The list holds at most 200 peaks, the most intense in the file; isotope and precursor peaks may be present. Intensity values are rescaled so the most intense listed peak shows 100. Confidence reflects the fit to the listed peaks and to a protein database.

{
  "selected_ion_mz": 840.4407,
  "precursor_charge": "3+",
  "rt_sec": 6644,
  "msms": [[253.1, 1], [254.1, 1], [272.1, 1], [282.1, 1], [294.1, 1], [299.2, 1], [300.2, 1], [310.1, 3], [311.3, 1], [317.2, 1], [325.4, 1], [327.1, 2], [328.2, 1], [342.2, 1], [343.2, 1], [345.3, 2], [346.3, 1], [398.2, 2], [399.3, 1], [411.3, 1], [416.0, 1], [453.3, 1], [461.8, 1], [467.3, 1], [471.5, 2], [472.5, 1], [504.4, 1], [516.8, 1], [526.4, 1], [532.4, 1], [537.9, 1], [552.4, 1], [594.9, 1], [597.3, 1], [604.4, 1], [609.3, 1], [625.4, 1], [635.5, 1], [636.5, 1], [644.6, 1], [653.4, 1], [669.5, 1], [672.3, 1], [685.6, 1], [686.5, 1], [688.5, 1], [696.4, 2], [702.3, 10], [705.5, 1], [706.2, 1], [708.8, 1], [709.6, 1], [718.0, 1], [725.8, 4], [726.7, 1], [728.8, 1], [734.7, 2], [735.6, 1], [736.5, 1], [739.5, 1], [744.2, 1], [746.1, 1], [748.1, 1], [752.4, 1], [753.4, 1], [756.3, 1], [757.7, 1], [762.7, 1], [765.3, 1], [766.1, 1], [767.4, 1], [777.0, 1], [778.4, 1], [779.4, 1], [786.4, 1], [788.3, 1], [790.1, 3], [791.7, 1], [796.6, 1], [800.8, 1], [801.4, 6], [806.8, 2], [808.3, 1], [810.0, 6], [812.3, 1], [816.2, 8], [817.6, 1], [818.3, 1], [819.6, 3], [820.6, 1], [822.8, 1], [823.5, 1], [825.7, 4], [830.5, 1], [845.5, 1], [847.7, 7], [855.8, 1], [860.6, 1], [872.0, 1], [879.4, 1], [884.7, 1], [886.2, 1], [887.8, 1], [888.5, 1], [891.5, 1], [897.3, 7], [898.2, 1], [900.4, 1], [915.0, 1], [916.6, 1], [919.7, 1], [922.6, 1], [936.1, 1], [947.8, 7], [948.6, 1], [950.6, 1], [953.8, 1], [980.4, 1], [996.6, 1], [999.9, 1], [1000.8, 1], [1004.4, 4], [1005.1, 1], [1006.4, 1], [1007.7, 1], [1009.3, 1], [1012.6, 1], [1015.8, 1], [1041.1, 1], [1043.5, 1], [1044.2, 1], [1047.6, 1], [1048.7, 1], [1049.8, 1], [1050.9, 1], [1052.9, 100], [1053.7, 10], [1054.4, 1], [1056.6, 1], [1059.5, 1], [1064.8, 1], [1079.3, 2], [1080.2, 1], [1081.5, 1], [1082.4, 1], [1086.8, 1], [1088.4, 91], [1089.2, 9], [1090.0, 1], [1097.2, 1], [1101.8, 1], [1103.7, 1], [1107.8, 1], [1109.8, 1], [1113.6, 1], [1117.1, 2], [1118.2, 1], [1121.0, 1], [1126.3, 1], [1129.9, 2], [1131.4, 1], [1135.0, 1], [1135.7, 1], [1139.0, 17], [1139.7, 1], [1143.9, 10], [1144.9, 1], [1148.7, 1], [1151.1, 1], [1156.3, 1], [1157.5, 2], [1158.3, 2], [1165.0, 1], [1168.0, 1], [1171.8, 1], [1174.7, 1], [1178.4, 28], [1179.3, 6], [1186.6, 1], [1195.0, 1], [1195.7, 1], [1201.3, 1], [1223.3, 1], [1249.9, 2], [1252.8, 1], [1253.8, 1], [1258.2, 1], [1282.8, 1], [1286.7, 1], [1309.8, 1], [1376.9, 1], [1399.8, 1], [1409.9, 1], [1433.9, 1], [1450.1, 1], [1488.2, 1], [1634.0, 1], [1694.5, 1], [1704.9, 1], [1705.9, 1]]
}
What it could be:
1) [+57.0215]-WTAPLTVDETVYAQSLTDKPVK (more likely than not)
Measured neutral mass: 2518.300 Da
Fragment ions:
- 327.1: b2-H2O
- 398.2: b3-H2O
- 399.3: b3-H2O 13C
- 702.3: y19^3+
- 790.1: y14^2+
- 847.7: y15^2+
- 897.3: y16^2+
- 947.8: y17^2+
- 1004.4: y18^2+
- 1052.9: y19^2+
- 1088.4: y20^2+
- 1139.0: y21^2+
- 1178.4: b21-H2O^2+

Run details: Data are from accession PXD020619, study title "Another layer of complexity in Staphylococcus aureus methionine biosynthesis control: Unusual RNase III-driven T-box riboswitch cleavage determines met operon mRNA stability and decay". Species: Staphylococcus aureus subsp. aureus str. Newman. The proteins were cleaved with trypsin. Ion dissociation was performed by CID. Low-resolution MS/MS; allow 0.5 m/z on fragment masses.